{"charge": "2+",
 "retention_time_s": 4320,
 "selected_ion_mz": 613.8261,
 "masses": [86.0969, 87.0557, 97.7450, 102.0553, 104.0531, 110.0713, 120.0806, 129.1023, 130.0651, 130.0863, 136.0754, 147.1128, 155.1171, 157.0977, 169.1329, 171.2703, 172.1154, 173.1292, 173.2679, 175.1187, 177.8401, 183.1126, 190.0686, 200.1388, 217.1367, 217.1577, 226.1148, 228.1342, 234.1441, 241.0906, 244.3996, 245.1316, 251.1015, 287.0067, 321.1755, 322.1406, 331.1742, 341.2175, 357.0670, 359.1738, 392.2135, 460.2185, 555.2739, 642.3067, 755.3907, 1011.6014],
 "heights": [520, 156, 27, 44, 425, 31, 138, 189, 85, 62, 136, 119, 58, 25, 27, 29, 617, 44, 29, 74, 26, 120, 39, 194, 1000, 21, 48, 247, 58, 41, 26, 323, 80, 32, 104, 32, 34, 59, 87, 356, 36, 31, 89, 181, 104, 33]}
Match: MLNLISYASSK (confidence 0.99)
PTMs: none | Calculated monoisotopic mass: 1225.6377 Da | Mass error: -0.0 ppm | Share of listed intensity explained: 72% | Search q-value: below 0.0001 | Measured neutral mass: 1225.638 Da
Explained peaks: y1 147.1128; y2 234.1441; y3 321.1755; y4 392.2135; y5 555.2739; y6 642.3067; y7 755.3907; b2 245.1316; b3 359.1738; y1-H2O 129.1023; y1-NH3 130.0863; a2 217.1367; internal-LN-CO 200.1388; internal-LN 228.1342; internal-SY 251.1015; internal-SYA 322.1406; internal-LNL 341.2175; imm. L/I 86.0969; imm. N 87.0557; imm. M 104.0531; imm. Y 136.0754

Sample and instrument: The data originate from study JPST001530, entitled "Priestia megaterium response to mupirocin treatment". Taxon: Priestia megaterium NBRC 15308 = ATCC 14581. Conditions of this sample: strain: NBRC 15308 (ATCC 14581). The digesting enzyme was trypsin. Data were collected on Q Exactive.